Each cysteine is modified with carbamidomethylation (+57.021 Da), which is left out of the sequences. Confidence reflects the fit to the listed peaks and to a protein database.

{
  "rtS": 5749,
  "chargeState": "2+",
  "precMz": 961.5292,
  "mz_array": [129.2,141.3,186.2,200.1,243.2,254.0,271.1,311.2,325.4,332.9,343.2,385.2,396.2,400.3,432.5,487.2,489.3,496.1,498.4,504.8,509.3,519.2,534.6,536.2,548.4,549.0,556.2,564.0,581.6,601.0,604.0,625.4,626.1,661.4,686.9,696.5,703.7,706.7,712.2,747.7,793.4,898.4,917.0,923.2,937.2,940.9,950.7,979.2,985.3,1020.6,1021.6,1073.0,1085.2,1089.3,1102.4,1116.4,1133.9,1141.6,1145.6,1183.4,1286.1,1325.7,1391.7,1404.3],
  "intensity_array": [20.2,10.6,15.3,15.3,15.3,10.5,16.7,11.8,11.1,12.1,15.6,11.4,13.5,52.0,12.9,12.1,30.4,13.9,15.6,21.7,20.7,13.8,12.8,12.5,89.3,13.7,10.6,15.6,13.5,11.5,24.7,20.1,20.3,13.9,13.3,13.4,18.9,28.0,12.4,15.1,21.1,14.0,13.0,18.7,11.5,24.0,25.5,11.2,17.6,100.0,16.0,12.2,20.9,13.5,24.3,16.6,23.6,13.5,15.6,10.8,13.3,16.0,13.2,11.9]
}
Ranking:
  [+43.0058]-VGANYLQLPINAPQPGVK [90%]
PTMs: carbamylation on the N-terminus; Molecular formula: C87H140N24O25; Theoretical neutral mass: 1921.0421 Da; Error: +0.9 ppm; Explained intensity: 34%; Bond coverage: 10 of 17; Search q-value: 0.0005
Fragment matches: y4 400.3 | y6 625.4 | y7 696.5 | y10 1020.6 | y11 1133.9 | b2 200.1 | b3 271.1 | b4 385.2 | b5 548.4 | b6 661.4 | y8-NH3 793.4 | a3 243.2 | y10 isotope 1021.6

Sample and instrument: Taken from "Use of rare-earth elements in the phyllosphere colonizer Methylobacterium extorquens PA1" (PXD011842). Derived from Methylorubrum extorquens PA1. Recorded for this sample: strain: PA1; material: bacterial cells. Proteins were cut into peptides with trypsin. These are HCD spectra acquired on Orbitrap Fusion. Fragment m/z values are accurate only to about 0.5.